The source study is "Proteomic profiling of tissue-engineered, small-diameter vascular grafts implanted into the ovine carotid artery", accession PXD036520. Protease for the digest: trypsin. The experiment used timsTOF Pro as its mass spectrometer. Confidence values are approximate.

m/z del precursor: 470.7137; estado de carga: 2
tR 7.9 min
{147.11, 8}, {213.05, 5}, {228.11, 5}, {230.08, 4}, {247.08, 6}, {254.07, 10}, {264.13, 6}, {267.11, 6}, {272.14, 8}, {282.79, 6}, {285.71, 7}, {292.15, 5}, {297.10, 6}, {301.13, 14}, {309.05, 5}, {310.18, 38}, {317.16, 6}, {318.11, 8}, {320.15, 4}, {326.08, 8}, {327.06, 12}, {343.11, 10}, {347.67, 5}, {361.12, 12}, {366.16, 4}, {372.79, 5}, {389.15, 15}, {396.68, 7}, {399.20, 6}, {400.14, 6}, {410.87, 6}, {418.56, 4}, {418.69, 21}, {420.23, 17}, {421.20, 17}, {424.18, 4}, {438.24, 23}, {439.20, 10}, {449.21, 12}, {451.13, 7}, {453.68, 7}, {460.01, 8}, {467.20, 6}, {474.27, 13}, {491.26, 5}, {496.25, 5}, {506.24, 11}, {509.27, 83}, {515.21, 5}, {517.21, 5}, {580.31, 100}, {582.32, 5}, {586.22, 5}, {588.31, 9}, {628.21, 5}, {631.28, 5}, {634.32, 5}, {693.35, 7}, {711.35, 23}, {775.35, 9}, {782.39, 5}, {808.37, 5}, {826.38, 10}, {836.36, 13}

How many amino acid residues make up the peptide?
Residues: 8.

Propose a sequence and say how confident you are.
#1 NDMAAQYK	high, 99%

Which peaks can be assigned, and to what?
- 147.11: y1
- 213.05: b2-NH3
- 230.08: b2
- 247.08: int. DM
- 310.18: y2
- 318.11: int. DMA
- 343.11: b3-H2O
- 347.67: y6-NH3 2+
- 361.12: b3
- 389.15: int. DMAA
- 420.23: y3-H2O
- 421.20: y3-NH3
- 438.24: y3
- 491.26: y4-H2O
- 509.27: y4
- 580.31: y5
- 711.35: y6
- 808.37: y7-H2O
- 826.38: y7

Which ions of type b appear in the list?
b2 and b3.